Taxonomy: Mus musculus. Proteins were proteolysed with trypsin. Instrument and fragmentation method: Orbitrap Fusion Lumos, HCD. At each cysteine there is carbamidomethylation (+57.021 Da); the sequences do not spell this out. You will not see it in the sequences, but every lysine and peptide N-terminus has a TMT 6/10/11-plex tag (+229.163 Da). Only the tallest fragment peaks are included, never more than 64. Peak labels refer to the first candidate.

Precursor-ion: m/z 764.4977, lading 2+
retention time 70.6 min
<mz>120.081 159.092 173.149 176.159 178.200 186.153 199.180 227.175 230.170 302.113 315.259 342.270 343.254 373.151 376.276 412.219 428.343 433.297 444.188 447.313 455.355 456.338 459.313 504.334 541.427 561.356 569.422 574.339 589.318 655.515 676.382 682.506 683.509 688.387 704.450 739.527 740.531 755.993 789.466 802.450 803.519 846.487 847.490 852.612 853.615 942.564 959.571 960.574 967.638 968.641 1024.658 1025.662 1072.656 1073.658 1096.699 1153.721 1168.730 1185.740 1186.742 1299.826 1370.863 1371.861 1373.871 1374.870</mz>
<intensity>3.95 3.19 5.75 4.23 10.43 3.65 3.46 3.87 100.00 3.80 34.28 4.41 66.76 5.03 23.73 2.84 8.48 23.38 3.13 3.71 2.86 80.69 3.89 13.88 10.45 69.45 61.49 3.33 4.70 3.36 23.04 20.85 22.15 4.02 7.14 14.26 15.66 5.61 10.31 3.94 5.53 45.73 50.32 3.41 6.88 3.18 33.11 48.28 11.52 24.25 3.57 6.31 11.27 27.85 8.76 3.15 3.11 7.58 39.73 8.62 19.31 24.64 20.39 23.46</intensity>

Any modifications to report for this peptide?
No, none.

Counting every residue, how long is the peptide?
Number of residues: 11.

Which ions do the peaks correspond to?
230.17 (cleaved tag), 456.34 (b2), 561.36 (y4), 343.25 (b1), 569.42 (b3), 846.49 (y7), 315.26 (a1), 959.57 (y8), 376.28 (y1), 433.30 (y2), 676.38 (y5), 682.51 (b4), 739.53 (b5), 504.33 (y3), 967.64 (b7), 1072.66 (y9), 541.43 (a3), 789.47 (y6), 428.34 (a2), 1185.74 (y10), 227.18 (int. LI), 1024.66 (b8), 199.18 (int. LI-CO), 852.61 (b6)

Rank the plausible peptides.
1. ILILGLDGAGK - 0.99

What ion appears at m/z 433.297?
m/z 433.297 is due to y2, that is, the last 2 residues (GK), charge 1+.